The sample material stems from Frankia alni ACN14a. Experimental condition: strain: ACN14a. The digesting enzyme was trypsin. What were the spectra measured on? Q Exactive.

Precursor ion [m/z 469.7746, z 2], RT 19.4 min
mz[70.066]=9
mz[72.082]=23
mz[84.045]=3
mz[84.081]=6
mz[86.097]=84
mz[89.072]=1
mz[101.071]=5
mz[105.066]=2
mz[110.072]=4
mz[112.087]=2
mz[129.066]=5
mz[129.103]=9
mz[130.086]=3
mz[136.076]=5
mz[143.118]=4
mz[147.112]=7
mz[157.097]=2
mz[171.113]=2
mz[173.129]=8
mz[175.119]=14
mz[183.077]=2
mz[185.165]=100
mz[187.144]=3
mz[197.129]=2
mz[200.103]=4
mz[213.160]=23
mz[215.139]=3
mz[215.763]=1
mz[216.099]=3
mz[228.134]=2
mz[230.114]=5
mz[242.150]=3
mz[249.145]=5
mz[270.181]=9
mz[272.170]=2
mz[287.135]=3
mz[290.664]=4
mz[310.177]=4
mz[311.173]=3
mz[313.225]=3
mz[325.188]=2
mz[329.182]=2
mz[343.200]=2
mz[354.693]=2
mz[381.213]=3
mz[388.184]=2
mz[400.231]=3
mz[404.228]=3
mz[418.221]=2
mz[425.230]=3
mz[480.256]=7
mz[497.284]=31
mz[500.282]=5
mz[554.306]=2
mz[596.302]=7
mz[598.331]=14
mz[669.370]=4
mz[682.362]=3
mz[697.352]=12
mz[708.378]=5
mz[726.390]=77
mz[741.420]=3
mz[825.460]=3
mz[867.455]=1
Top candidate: LVGATPPQR
Confidence: 0.99
Not ruled out: n/a
Modified residues: none
Elemental formula: C41H71N13O12
Monoisotopic mass: 937.5345 Da
Mass error: +0.1 ppm
Bond coverage: 7 of 8
From protein: Integral membrane protein (FRAAL4124, Q0RIA5)
Species: Frankia alni
Order not shown by the fragments: P7-Q8
Assignments:
mz[70.066]=9 immonium P
mz[72.082]=23 immonium V
mz[84.045]=3 immonium Q-NH3
mz[84.081]=6 ?
mz[86.097]=84 immonium L/I
mz[89.072]=1 ?
mz[101.071]=5 immonium Q
mz[105.066]=2 ?
mz[110.072]=4 ?
mz[112.087]=2 immonium R-NH3
mz[129.066]=5 int GA
mz[129.103]=9 int VG-CO
mz[130.086]=3 ?
mz[136.076]=5 ?
mz[143.118]=4 ?
mz[147.112]=7 ?
mz[157.097]=2 int VG
mz[171.113]=2 ?
mz[173.129]=8 ?
mz[175.119]=14 y1
mz[183.077]=2 ?
mz[185.165]=100 a2
mz[187.144]=3 ?
mz[197.129]=2 ?
mz[200.103]=4 ?
mz[213.160]=23 b2
mz[215.139]=3 ?
mz[215.763]=1 ?
mz[216.099]=3 ?
mz[228.134]=2 int VGA
mz[230.114]=5 int GAT
mz[242.150]=3 ?
mz[249.145]=5 y4++
mz[270.181]=9 b3
mz[272.170]=2 ?
mz[287.135]=3 ?
mz[290.664]=4 y5-H2O++
mz[310.177]=4 ?
mz[311.173]=3 ?
mz[313.225]=3 ?
mz[325.188]=2 ?
mz[329.182]=2 int VGAT
mz[343.200]=2 ?
mz[354.693]=2 y7-H2O++
mz[381.213]=3 ?
mz[388.184]=2 ?
mz[400.231]=3 y3
mz[404.228]=3 y8-H2O++
mz[418.221]=2 ?
mz[425.230]=3 ?
mz[480.256]=7 y4-NH3
mz[497.284]=31 y4
mz[500.282]=5 ?
mz[554.306]=2 ?
mz[596.302]=7 ?
mz[598.331]=14 y5
mz[669.370]=4 y6
mz[682.362]=3 ?
mz[697.352]=12 ?
mz[708.378]=5 y7-H2O
mz[726.390]=77 y7
mz[741.420]=3 ?
mz[825.460]=3 y8
mz[867.455]=1 ?